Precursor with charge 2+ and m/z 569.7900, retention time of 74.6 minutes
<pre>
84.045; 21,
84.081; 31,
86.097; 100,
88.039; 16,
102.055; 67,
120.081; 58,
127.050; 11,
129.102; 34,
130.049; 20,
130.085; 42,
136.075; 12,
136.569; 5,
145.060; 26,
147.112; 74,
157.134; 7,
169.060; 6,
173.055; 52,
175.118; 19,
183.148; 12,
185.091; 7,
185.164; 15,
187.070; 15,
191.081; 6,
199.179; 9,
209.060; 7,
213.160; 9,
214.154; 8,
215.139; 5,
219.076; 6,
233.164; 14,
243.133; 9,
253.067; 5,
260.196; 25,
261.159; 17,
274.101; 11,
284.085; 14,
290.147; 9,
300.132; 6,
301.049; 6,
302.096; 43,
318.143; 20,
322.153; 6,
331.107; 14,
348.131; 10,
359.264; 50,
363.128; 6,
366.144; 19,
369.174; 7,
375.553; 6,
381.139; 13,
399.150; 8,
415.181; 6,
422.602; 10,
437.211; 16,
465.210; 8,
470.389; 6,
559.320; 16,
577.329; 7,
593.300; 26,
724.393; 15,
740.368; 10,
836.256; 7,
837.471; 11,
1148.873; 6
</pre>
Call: DGELFW[Dioxidation]VIK
Probability: 0.80
Other possibilities: DGEIFW[Dioxidation]VIK [0.10]
Precursor neutral mass: 1137.565 Da
Annotated peaks, assuming the first:
84.045  immonium E-H2O
84.081  immonium K-NH3
86.097  immonium L/I
88.039  a1
102.055  immonium E
120.081  immonium F
129.102  y1-H2O
130.085  y1-NH3
145.060  a2
147.112  y1
169.060  GE-H2O internal
173.055  b2
185.164  VI-CO internal
187.070  GE internal
213.160  VI internal
215.139  EL-CO internal
233.164  LF-CO internal
243.133  EL internal
260.196  y2
261.159  LF internal
274.101  a3
284.085  b3-H2O
290.147  W[Dioxidation]V-CO internal
302.096  b3
318.143  W[Dioxidation]V internal
359.264  y3
366.144  FW[Dioxidation] internal
415.181  b4
465.210  FW[Dioxidation]V internal
559.320  y4-H2O
577.329  y4
724.393  y5
837.471  y6

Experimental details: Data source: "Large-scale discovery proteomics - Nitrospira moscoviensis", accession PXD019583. Source species: Nitrospira moscoviensis. Experimental condition: run type: fraction series; strain: M-1; genome: NZ_CP011801.1; material: cells; medium: NOB mineral salts medium with nitrite; setting: membrane bioreactor, steady state; extract: soluble protein fraction, high pH reversed-phase fractionated; fraction: high pH fraction 4. The proteins underwent trypsin digestion. Mass spectrometer used: Q Exactive.